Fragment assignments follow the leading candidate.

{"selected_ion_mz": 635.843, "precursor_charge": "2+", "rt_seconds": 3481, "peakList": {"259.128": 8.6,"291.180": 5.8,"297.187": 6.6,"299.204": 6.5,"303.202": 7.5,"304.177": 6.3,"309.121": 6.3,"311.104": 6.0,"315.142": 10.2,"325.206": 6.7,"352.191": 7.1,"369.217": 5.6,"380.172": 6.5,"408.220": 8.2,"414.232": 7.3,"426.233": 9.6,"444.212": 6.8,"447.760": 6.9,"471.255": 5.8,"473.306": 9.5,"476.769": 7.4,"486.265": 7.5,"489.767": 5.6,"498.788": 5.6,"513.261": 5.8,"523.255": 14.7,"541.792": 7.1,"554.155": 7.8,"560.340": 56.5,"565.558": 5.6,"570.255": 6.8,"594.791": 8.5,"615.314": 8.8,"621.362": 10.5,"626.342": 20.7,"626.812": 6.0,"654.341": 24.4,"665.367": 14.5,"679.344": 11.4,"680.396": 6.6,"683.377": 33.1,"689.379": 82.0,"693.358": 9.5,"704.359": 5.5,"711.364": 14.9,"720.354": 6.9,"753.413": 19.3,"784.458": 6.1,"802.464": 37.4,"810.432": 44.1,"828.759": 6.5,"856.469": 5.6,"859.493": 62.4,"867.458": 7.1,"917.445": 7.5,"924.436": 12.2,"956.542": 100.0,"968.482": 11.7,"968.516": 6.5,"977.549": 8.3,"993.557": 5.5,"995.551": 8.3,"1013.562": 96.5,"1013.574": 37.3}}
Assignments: 303.202 [y3 +VGK], 473.306 [y5 +GI], 560.340 [y6 +S], 689.379 [y7 +E], 802.464 [y8 +L], 859.493 [y9 +G], 956.542 [y10 +P], 1013.562 [y11 +G], 315.142 [b3 +AWG], 968.482 [b10], 784.458 [y8-H2O], 995.551 [y11-H2O]
Interpretation: AWGPGLESGIVGK (prob. 0.99)
Backbone bonds with an ion: 8 of 12
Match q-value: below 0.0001
Order taken from the database: A1-W2, G9-I10, V11-K13

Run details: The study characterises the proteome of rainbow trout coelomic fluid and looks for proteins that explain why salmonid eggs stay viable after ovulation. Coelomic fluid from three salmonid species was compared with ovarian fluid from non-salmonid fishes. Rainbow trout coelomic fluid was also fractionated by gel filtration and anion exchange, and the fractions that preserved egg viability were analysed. Digestion of the proteins employed trypsin. Measured on timsTOF Pro.